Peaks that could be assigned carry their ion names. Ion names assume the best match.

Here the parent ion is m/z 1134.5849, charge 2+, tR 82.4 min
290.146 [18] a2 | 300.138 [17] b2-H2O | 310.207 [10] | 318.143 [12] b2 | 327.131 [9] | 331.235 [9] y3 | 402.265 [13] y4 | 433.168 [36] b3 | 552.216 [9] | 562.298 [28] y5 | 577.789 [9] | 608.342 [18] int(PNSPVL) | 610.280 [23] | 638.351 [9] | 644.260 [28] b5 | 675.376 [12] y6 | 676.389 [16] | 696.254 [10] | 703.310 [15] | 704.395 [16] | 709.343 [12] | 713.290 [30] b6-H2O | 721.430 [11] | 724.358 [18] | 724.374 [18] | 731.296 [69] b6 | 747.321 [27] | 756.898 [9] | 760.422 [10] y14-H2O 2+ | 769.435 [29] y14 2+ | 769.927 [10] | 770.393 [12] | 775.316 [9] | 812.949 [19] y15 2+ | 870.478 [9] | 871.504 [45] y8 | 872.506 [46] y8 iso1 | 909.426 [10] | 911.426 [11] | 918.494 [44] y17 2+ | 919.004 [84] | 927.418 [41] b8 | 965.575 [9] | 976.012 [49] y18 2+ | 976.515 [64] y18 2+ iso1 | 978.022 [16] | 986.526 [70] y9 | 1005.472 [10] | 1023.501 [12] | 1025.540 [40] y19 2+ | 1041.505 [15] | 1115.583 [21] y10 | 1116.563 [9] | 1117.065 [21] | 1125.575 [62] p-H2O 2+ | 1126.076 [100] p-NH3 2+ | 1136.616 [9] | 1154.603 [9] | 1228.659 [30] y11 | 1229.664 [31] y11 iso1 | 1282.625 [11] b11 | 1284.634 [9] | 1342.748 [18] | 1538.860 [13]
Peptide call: W[Dioxidation]VDPNSPVLLEDPVLC[Carbamidomethyl]ALAK 90%
Chemical formula: C102H162N24O32S | Theoretical neutral mass: 2267.1508 Da | Precursor error: +2.0 ppm | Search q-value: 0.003 | Measured neutral mass: 2267.155 Da

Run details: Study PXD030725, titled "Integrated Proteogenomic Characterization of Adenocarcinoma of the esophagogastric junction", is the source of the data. The specimen is from Homo sapiens. Sample details: material: esophagogastric junction tissue. Proteolysis was carried out with trypsin. The peptides were measured on autoflex.